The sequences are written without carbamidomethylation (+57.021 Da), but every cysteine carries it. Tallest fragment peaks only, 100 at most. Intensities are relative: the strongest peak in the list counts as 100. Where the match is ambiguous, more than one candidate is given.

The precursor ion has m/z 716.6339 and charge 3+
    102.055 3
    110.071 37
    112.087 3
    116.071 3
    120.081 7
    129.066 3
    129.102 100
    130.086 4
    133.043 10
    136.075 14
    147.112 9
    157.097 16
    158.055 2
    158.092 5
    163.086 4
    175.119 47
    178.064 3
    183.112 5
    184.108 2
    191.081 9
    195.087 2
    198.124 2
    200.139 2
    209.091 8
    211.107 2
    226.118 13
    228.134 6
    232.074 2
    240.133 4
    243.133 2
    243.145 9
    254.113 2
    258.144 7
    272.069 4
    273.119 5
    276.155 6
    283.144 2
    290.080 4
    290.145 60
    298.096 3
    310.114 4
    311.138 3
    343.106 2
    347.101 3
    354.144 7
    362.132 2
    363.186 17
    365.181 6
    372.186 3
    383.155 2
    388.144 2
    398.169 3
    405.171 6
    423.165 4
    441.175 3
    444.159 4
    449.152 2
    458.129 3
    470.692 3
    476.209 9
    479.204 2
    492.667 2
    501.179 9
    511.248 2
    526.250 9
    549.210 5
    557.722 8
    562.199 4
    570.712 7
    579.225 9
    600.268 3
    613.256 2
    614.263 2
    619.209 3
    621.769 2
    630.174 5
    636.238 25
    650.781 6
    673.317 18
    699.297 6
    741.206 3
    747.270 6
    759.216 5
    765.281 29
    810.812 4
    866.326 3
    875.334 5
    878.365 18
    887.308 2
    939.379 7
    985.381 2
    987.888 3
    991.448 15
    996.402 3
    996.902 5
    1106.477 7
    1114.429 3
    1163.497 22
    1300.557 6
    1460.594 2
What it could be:
- [Carbamyl]-INKECCHGDLLECADDR	probable, 90%
PTMs: carbamylation on the N-terminus
Molecular formula: C83H134N28O33S3
Share of listed intensity explained: 68%
Bonds covered: 16 of 16
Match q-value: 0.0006
Protein match: Albumin (Alb, P02770)
Position in protein: 265-281
Observed mass: 2146.880 Da
Order taken from the database: none
Assigned peaks:
mz,ion
102.055,Imm-E
110.071,Imm-H
112.087,Imm-R-NH3
129.102,a1
133.043,Imm-C(cam)
157.097,b1
158.092,y1-NH3
175.119,y1
195.087,int HG
232.074,int CA
240.133,int KE-H2O
243.133,int LE
243.145,a2
254.113,b2-NH3
258.144,int KE
272.069,int EC-H2O
273.119,y2-NH3
290.080,int EC
290.145,y2
298.096,int CH
310.114,y5-NH3++
347.101,int CAD
372.186,int NKE
388.144,y3-NH3
405.171,y3
458.129,int CCH
476.209,y4
511.248,b4-NH3
570.712,b9-NH3++
579.225,b9++
619.209,y5-NH3
636.238,y5
650.781,y11++
747.270,y6-H2O
765.281,y6
810.812,y13++
866.326,y14-H2O++
875.334,y14++
878.365,y7
939.379,y15++
987.888,y16-NH3++
991.448,y8
996.402,y16++
996.902,y16++ isotope
1106.477,y9
1163.497,y10
1300.557,y11
1460.594,y12

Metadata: Sample source (organism): Rattus norvegicus. The proteins were cleaved with trypsin.